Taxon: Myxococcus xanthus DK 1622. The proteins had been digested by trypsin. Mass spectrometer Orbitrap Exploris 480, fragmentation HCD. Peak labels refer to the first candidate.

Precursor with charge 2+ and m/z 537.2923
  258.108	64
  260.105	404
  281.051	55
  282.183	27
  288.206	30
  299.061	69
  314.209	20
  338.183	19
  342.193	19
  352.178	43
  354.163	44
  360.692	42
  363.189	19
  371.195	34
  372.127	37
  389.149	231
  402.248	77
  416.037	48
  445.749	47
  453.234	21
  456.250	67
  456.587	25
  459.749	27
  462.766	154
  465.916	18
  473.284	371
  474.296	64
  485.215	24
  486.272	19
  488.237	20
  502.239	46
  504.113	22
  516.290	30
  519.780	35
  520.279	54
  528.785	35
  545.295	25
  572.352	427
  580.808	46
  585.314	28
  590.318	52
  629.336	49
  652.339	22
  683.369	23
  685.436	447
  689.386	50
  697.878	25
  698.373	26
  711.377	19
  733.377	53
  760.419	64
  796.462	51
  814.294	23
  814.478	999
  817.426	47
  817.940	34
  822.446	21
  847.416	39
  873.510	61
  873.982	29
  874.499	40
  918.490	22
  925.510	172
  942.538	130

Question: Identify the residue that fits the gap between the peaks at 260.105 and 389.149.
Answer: Gap of 129.044 observed, consistent with residue mass 129.043 for glutamate (E).

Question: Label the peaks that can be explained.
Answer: [(288.21, "y2"), (402.25, "y3"), (473.28, "y4"), (572.35, "y5"), (685.44, "y6"), (814.48, "y7"), (942.54, "y8"), (260.11, "b2"), (389.15, "b3"), (796.46, "y7-18"), (925.51, "y8-17"), (462.77, "y8-18^2"), (258.11, "int QE"), (371.20, "int QEL")]

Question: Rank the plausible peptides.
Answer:
1. MQELVANLR - 99%